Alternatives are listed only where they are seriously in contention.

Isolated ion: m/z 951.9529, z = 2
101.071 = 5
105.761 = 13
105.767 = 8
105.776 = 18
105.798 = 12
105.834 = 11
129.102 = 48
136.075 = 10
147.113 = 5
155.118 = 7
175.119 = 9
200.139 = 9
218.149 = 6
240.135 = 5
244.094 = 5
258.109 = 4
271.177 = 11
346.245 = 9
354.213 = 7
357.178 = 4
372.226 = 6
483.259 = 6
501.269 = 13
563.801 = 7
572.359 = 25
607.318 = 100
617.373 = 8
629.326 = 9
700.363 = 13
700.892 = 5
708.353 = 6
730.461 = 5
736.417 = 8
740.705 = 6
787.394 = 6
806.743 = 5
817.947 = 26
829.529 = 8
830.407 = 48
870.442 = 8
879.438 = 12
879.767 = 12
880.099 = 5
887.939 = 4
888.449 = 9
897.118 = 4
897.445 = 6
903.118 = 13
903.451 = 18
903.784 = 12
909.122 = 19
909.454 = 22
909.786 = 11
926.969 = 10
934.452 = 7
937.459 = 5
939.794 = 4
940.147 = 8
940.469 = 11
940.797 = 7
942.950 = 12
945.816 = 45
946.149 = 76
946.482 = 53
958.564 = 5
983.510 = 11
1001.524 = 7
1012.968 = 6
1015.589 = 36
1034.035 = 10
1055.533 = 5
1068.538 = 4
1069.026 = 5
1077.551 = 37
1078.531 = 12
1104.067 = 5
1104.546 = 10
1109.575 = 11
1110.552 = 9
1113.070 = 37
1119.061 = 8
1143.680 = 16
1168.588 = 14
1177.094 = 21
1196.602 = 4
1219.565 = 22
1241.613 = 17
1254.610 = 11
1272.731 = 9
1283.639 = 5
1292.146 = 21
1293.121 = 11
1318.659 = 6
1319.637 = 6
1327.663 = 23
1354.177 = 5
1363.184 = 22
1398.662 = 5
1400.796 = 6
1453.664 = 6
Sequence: GADLMSDSPAAAEDRQLR [90%]
PTMs: none
Elemental formula: C76H127N25O30S
Calculated mass: 1901.8901 Da
Error: +0.6 ppm
Matched intensity: 20%
Protein's organism: Akkermansia muciniphila
Order not shown by the fragments: G1-A2, S6-D7, P9-D14, R15-L17
Fragment assignments:
175.119 → y1
572.359 → y4
563.801 → y10^2
607.318 → y11^2
708.353 → y13^2
830.407 → y15^2
887.939 → y16^2
244.094 → b3
357.178 → b4
271.177 → y2-17
870.442 → y7-17
1109.575 → y10-17
1196.602 → y11-17
1398.662 → y13-17
101.071 → a2
942.950 → parent-18^2
888.449 → y16^2 M+1

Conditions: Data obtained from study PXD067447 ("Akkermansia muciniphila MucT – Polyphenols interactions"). Taxon: Akkermansia muciniphila ATCC BAA-835. Proteins were proteolysed with trypsin. Tandem mass spectra were obtained on Orbitrap Exploris 480 by means of HCD fragmentation.